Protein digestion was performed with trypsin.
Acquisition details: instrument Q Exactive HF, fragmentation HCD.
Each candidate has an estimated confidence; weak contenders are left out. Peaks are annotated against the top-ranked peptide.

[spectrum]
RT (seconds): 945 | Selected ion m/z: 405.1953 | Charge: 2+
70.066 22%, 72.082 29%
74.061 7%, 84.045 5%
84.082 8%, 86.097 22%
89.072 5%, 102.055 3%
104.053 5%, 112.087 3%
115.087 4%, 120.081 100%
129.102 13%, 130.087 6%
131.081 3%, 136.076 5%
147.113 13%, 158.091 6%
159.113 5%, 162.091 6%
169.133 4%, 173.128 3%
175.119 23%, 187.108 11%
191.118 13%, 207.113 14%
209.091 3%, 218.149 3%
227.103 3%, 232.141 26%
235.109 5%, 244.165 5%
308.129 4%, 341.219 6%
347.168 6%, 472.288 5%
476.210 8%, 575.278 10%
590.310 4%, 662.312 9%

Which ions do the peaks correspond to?
m/z 175.12: y_1+
m/z 232.14: y_2+
m/z 347.17: y_3+
m/z 476.21: y_4+
m/z 575.28: y_5+
m/z 662.31: y_6+
m/z 235.11: b_2+
m/z 158.09: y_1-NH3+
m/z 207.11: a_2+
m/z 159.11: int SV-CO
m/z 187.11: int SV
m/z 72.08: immonium V
m/z 84.05: immonium E-H2O
m/z 102.06: immonium E
m/z 112.09: immonium R-NH3
m/z 120.08: immonium F

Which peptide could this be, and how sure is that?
{"FSVEDGR": 0.99}

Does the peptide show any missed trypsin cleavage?
There are none.